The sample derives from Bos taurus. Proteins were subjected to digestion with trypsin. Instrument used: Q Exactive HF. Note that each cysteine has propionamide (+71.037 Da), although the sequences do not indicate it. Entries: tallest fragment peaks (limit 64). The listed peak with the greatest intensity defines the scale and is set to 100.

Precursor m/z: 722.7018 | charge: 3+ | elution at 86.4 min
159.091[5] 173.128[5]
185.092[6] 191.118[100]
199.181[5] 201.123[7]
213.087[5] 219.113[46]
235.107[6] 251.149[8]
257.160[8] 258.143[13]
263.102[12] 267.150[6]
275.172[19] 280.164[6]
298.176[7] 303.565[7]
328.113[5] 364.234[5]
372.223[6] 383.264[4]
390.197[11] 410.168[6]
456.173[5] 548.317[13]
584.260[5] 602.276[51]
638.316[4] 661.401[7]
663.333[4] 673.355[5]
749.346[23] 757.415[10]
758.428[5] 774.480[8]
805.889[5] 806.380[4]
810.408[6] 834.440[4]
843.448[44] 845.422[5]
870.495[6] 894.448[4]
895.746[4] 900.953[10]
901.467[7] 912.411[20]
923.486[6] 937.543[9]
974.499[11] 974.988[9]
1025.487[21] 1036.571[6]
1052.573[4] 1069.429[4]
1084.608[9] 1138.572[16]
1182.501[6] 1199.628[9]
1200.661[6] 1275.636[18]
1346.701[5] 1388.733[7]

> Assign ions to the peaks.
- SL-CO internal, 173.128
- PS internal, 185.092
- a2, 191.118
- SL internal, 201.123
- DP internal, 213.087
- b2, 219.113
- FD-CO internal, 235.107
- LH internal, 251.149
- y2-H2O, 257.160
- y2-NH3, 258.143
- FD internal, 263.102
- y2, 275.172
- PSL-H2O internal, 280.164
- PSL internal, 298.176
- PDD internal, 328.113
- LLH internal, 364.234
- y3, 390.197
- FFD internal, 410.168
- PDDQ internal, 456.173
- PSLLH internal, 548.317
- y5-H2O, 584.260
- y5, 602.276
- y10++, 638.316
- PSLLHL internal, 661.401
- y6, 749.346
- y14-H2O++, 834.440
- y14++, 843.448
- y15++, 900.953
- y7, 912.411
- y16++, 974.499
- y8, 1025.487
- y9, 1138.572
- y10, 1275.636
- y11, 1388.733

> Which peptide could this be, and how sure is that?
AFFDPSLLHLLYFPDDQK
ID confidence: 99%

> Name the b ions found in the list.
b2.

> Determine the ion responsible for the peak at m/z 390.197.
The ion at m/z 390.197 is y3, corresponding to the last 3 residues (DQK), charge 1+.

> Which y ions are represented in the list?
y2, y3, y5, y6, y7, y8, y9, y10, y11, y14, y15 and y16.